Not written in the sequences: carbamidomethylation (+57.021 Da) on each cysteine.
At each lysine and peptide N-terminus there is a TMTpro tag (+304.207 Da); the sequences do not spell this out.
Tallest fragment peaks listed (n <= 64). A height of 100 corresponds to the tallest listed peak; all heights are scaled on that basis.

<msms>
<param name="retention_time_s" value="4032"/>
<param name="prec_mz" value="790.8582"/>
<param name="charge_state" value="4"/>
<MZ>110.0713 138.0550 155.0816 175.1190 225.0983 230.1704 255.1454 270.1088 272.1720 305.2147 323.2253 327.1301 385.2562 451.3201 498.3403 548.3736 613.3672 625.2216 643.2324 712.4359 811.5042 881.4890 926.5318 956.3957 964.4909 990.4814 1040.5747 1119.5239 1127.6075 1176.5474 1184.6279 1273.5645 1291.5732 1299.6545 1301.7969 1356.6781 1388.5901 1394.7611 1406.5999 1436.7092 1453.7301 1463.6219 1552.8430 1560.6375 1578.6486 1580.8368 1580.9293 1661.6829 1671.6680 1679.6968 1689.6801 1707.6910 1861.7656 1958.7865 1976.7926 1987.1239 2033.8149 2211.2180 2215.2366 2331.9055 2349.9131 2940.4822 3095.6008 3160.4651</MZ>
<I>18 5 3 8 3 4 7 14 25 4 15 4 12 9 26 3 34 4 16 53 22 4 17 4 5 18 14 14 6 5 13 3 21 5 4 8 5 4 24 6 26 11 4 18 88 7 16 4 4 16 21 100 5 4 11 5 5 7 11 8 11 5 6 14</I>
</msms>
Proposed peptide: HSTSGTDEGDDGDEPGDGSNDVVDLLPR
Confidence in the match: almost certain
Modified residues: only the fixed ones; Error: +0.0 ppm; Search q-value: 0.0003; Species: Rattus norvegicus; Neutral mass: 3159.404 Da; Order taken from the database: H1-D7
Annotated peaks: imm. H 110.0713; internal PG 155.0816; y1 175.1190; y2-NH3 255.1454; internal PGD 270.1088; y2 272.1720; tag ion 305.2147; internal PGDG 327.1301; y3 385.2562; y4 498.3403; y5 613.3672; y6 712.4359; y7 811.5042; y8 926.5318; b7 990.4814; y9 1040.5747; b8 1119.5239; y10 1127.6075; b9 1176.5474; y11 1184.6279; b10-H2O 1273.5645; b10 1291.5732; y12 1299.6545; y13 1356.6781; b25(2+) 1388.5901; b11 1406.5999; y14-NH3 1436.7092; y14 1453.7301; b12 1463.6219; b13-H2O 1560.6375; b13 1578.6486; a14 1679.6968; b14-H2O 1689.6801; b14 1707.6910; b16 1861.7656; b17-H2O 1958.7865; b17 1976.7926; b18 2033.8149; b21-H2O 2331.9055; b21 2349.9131

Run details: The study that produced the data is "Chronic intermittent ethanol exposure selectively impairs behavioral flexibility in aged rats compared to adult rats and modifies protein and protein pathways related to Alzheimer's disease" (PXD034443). Species sampled: Rattus norvegicus. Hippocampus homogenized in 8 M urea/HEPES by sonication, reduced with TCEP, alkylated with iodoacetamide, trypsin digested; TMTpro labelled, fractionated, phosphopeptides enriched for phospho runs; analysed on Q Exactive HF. Experimental condition: material: hippocampus; time: young adult (8 weeks old at start); tmt mix: ethanol gavage and water gavage rats; fraction: 4. The peptides come from proteins digested with trypsin. Instrument for these spectra: Q Exactive HF.